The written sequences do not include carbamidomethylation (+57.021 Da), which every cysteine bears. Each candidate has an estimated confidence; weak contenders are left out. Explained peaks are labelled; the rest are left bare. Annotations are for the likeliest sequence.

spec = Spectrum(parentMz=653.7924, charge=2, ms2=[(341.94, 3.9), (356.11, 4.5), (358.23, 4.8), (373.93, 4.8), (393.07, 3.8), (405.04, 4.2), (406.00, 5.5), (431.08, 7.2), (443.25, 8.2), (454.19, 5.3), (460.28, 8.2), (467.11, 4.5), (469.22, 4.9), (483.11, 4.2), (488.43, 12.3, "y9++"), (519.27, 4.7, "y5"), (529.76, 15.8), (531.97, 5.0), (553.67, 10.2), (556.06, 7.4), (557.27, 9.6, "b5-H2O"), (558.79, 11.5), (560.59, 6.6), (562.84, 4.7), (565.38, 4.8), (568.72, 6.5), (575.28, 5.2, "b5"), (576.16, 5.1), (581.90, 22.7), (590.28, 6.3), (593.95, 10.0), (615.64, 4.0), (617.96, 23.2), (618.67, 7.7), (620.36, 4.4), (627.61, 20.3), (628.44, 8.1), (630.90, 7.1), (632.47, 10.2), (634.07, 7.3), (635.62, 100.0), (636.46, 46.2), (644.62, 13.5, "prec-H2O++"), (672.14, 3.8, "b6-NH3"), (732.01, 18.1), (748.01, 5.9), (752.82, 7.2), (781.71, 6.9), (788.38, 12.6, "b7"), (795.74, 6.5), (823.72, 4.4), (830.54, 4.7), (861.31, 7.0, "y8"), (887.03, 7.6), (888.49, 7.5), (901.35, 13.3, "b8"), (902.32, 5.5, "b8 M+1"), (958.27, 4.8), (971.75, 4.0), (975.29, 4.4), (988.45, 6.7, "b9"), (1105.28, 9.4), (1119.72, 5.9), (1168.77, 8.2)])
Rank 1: SDENENVLSDGK (confident, 99%)
Calculated monoisotopic mass: 1305.5685 Da; Share of listed intensity explained: 15%; Bonds covered: 6 of 11; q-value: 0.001; Protein match: Lon protease homolog, mitochondrial (KP509_03G097000, A0A8T2VDV7); Location: 889-900; Species: Ceratopteris richardii

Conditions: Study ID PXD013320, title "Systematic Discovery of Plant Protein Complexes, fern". The sample material stems from Ceratopteris richardii. Conditions of this sample: run type: fraction series; material: frond extract; extract: native extract, size exclusion chromatography. Proteolysis was carried out with trypsin. The experiment used Orbitrap Fusion as its mass spectrometer. Fragment m/z values are accurate only to about 0.5.